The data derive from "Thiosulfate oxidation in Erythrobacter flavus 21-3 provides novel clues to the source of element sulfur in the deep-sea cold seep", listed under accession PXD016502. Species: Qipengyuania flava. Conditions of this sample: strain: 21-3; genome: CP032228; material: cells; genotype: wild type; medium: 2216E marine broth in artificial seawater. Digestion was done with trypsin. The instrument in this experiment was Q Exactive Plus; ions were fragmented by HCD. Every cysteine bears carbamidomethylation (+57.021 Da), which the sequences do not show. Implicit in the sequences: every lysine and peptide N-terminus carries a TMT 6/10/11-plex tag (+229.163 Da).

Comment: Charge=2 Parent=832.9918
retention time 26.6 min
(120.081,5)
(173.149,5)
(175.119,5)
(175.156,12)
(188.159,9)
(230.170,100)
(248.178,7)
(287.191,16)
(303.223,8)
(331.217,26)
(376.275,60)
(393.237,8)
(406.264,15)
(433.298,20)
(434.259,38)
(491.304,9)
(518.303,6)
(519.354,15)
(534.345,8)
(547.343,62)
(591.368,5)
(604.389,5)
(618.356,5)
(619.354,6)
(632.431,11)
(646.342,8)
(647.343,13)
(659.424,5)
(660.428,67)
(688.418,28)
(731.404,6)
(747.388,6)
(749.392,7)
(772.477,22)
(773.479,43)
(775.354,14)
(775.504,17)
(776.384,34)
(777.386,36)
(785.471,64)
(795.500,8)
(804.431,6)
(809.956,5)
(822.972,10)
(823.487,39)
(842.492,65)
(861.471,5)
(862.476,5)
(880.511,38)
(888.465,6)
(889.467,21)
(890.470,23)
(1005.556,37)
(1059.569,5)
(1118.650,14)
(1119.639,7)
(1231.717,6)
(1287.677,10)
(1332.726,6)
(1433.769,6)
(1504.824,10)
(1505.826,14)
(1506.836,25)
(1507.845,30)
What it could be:
1. GFLLYGPPGTGK | near certain, 99%
Elemental formula: C74[13C]8H127N15[15N]2O19
Monoisotopic mass: 1663.9703 Da
Mass error: -0.8 ppm
Matched intensity: 57%
Cleavages seen: 11 of 11
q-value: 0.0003
Neutral mass: 1663.969 Da
Stretches of unproven order: none
Fragment assignments:
376.275 → y1
433.298 → y2
534.345 → y3
591.368 → y4
688.418 → y5
785.471 → y6
393.237 → y6 2+
842.492 → y7
1005.556 → y8
1231.717 → y10
287.191 → b1
434.259 → b2
547.343 → b3
660.428 → b4
823.487 → b5
880.511 → b6
406.264 → a2
632.431 → a4
795.500 → a5
120.081 → imm. F
230.170 → whole tag